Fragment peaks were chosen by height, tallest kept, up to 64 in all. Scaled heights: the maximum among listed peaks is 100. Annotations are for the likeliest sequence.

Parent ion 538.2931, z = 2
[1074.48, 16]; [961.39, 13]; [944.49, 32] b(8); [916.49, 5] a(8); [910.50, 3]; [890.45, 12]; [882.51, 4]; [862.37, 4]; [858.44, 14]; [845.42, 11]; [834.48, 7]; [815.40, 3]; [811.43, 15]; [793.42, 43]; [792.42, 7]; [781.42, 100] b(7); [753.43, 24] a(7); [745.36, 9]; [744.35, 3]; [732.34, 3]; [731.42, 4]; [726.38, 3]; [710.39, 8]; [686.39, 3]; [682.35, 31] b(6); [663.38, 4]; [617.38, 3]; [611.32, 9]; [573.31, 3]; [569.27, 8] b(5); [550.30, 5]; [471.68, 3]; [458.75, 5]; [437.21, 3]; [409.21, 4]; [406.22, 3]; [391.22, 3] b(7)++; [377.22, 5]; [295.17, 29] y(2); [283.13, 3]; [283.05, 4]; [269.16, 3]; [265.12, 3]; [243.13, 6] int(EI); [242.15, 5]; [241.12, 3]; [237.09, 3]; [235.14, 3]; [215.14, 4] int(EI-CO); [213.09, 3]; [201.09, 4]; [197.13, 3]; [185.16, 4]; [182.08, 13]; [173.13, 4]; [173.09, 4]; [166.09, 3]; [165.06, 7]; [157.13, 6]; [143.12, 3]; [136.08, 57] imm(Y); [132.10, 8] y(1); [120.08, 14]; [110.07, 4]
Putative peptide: GPREEIVYL - 90%
Modified residues: none
Calculated mass: 1074.5710 Da
Share of listed intensity explained: 48%
Protein: Methanethiol oxidase (SELENBP1, Q13228)
Protein positions: 21-29
Taxon: Homo sapiens
Precursor neutral mass: 1074.572 Da
Residues whose order the peaks leave open: G1-E5
Looks chimeric with: HADILLETY (2+), giving y(1) 182.08, y(2) 283.13, b(4) 437.21, b(5) 550.30, b(6) 663.38, b(7) 792.42

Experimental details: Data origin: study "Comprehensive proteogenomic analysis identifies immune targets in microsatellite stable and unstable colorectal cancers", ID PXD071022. The sample under study is from Homo sapiens. Sample details: material: primary tumor tissue (colon); clinical group: colorectal adenocarcinoma; extract: HLA class I peptides (W6/32 immunoprecipitation). Data were acquired on peptides that had not been treated with a protease. Instrument of acquisition: Orbitrap Ascend.